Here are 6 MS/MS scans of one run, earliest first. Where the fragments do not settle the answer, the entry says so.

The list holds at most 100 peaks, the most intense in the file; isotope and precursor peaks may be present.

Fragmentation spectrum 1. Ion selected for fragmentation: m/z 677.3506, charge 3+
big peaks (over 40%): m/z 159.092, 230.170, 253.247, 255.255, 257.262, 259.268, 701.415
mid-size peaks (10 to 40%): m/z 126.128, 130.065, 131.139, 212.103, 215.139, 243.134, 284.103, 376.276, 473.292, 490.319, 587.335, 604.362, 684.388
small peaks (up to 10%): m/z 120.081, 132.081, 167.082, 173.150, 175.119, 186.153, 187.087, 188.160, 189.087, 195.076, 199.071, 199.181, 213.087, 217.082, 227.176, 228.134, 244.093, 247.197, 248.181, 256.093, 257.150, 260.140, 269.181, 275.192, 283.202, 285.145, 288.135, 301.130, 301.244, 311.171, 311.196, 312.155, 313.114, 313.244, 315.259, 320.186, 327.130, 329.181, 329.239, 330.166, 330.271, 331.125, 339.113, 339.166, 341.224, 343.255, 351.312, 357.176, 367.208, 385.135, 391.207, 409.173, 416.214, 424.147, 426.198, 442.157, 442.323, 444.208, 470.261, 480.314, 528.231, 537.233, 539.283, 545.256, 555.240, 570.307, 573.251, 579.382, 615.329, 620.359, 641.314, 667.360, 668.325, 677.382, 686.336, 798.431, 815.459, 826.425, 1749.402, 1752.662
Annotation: 376.276: y1 +K(tmt); 490.319: y2 +N; 604.362: y3 +N; 701.415: y4 +P; 815.459: y5 +N; 243.134: b2 +IE; 330.166: b3 +S; 573.251: b6 +EGG; 686.336: b7 +L; 473.292: y2-NH3; 587.335: y3-NH3; 684.388: y4-NH3; 798.431: y5-NH3; 312.155: b3-H2O; 555.240: b6-H2O; 668.325: b7-H2O; 215.139: a2; 545.256: a6; 228.134: internal-GGL; 244.093: internal-EGG; 331.125: internal-SEGG; 357.176: internal-EGGL; 159.092: imm(W); 230.170: intact tag; 126.128: tag reporter; 131.139: tag reporter
Ranked matches:
1. IESEGGLIETWNPNNK(tmt) (prob. 99%)
Formula: C86[13C]4H141N22[15N]O30 | Share of listed intensity explained: 50% | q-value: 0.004 | Precursor neutral mass: 2029.030 Da

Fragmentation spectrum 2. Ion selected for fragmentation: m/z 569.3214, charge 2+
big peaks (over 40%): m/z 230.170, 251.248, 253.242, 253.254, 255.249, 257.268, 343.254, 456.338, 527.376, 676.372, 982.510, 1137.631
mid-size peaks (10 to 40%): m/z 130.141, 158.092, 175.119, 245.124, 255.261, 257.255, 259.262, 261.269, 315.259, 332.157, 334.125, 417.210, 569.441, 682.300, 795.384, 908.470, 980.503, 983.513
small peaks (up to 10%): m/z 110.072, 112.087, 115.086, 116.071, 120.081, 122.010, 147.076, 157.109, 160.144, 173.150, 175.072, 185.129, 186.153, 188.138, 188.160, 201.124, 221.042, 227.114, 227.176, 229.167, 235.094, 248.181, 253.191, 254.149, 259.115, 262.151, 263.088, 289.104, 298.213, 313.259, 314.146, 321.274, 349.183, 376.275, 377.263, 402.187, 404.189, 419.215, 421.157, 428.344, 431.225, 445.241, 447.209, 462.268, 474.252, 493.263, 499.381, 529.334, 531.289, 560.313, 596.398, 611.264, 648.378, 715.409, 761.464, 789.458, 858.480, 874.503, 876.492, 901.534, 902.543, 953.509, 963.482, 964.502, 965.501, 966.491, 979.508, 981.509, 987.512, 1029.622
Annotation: 175.119: y1 +R; 262.151: y2 +S; 349.183: y3 +S; 462.268: y4 +I; 611.264: y5 +C[+45.9877]; 682.300: y6 +A; 795.384: y7 +L; 343.254: b1 +[+229.1629]-L; 456.338: b2 +L; 527.376: b3 +A; 676.372: b4 +C[+45.9877]; 789.458: b5 +I; 876.492: b6 +S; 157.109: y1-H2O; 158.092: y1-NH3; 245.124: y2-NH3; 332.157: y3-NH3; 445.241: y4-NH3; 858.480: b6-H2O; 315.259: a1; 428.344: a2; 499.381: a3; 648.378: a4; 761.464: a5; 560.313: precursor-H2O(2+); 1137.631: precursor; 334.125: internal-LAC[+45.9877]; 421.157: internal-AC[+45.9877]IS; 447.209: internal-LAC[+45.9877]I; 112.087: imm(R-NH3); 230.170: intact tag; 130.141: tag reporter
Ranked matches:
1. [+229.1629]-LLAC[+45.9877]ISSR (prob. 90%)
Precursor neutral mass: 1136.628 Da

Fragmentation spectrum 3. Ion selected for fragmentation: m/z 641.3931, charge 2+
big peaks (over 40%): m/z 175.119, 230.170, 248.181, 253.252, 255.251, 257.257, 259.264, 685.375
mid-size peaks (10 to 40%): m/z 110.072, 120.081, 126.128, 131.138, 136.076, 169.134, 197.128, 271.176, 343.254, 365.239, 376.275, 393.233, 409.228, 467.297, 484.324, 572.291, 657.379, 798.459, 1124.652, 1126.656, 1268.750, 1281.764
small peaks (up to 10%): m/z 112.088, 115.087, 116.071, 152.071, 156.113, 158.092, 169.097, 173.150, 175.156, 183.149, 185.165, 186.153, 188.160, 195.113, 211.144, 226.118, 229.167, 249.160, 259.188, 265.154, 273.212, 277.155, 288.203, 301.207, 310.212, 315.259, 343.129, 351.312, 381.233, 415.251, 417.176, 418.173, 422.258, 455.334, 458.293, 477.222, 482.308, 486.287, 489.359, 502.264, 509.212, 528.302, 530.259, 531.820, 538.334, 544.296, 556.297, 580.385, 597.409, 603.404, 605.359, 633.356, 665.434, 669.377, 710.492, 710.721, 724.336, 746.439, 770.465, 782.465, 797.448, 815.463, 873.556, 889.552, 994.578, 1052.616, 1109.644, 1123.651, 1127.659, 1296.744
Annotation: nothing assigned
Ranked matches: unknown
Precursor neutral mass: 1280.772 Da

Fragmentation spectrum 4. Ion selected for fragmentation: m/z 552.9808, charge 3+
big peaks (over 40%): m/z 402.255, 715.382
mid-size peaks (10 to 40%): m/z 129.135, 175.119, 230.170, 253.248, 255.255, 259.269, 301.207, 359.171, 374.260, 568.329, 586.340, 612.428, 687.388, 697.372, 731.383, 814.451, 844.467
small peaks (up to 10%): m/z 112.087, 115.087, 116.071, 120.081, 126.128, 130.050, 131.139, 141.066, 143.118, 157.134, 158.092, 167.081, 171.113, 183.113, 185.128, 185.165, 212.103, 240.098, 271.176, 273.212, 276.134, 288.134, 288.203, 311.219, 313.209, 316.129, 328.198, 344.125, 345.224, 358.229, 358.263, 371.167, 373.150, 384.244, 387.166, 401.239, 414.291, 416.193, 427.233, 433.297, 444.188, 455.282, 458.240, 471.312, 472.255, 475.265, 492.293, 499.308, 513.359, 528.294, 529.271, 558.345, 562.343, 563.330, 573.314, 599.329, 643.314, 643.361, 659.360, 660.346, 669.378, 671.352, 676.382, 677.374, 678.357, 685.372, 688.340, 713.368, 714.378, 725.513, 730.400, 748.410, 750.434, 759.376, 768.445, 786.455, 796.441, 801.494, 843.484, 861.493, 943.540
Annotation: nothing assigned
Ranked matches: no peptide assigned
Precursor neutral mass: 1655.921 Da

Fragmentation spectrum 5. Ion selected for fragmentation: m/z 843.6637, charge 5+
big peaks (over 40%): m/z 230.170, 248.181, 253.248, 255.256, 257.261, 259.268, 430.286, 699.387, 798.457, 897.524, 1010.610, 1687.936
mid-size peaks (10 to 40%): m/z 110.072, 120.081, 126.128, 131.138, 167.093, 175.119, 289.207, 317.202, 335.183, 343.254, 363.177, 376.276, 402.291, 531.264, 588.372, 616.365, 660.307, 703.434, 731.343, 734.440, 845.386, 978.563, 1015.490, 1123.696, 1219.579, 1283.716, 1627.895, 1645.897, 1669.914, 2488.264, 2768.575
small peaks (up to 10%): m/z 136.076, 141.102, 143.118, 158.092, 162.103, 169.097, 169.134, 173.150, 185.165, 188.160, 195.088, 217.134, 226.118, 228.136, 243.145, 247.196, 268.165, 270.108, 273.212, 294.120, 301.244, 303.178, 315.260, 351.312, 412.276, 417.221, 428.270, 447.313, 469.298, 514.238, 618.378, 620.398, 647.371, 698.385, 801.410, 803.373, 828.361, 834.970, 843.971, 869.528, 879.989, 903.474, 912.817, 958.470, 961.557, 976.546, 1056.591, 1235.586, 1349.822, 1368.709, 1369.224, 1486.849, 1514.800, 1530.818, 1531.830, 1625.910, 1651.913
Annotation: 175.119: y1 +R; 303.178: y2 +Q; 417.221: y3 +N; 531.264: y4 +N; 660.307: y5 +E; 731.343: y6 +A; 845.386: y7 +N; 958.470: y8 +I; 1015.490: y9 +G; 1219.579: y11 +GF; 317.202: b1 +(tmt)-S; 961.557: b24(3+); 158.092: y1-NH3; 514.238: y4-NH3; 828.361: y7-NH3; 289.207: a1; 110.072: imm(H); 120.081: imm(F); 230.170: intact tag; 126.128: tag reporter; 131.138: tag reporter
Ranked matches:
1. (tmt)-SPGDVFVIPASHPVAVK(tmt)ASSNLHLLGFGINAENNQR (prob. 90%)
Formula: C183[13C]8H303N51[15N]2O54 | Share of listed intensity explained: 22% | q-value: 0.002 | Precursor neutral mass: 4213.282 Da

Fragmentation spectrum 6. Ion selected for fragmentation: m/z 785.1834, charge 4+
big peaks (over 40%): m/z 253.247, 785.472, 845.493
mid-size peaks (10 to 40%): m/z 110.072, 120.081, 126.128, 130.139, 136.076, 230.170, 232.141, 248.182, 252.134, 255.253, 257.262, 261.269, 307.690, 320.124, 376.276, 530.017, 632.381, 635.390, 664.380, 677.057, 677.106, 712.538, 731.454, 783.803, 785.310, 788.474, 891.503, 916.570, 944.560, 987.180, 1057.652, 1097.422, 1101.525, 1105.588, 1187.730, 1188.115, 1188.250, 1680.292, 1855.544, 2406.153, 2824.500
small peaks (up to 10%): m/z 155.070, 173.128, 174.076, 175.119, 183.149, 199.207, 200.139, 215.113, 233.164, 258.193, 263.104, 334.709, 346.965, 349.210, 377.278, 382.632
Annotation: 175.119: y1 +R; 232.141: y2 +G; 664.380: y6; 891.503: y8 +NL; 1105.588: y10 +VD; 632.381: b4; 731.454: b5 +V; 788.474: b6 +G; 845.493: b7 +G; 944.560: b8 +V; 1057.652: b9 +I; 215.113: y2-NH3; 916.570: a8; 320.124: internal-GFD; 120.081: imm(F); 230.170: intact tag; 126.128: tag reporter; 130.139: tag reporter
Ranked matches:
1. (tmt)-SLTTVGGVIGQGFDILGSTVDNLTAFLGR (prob. 90%)
Formula: C137[13C]4H230N35[15N]O44 | Share of listed intensity explained: 38% | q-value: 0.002 | Precursor neutral mass: 3136.704 Da

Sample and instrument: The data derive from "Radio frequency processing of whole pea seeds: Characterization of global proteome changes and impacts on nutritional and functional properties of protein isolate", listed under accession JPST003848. Organism of origin: Lathyrus oleraceus subsp. oleraceus. Sample details: material: seed protein isolate. The digesting enzyme was trypsin. Spectrometer: Q Exactive.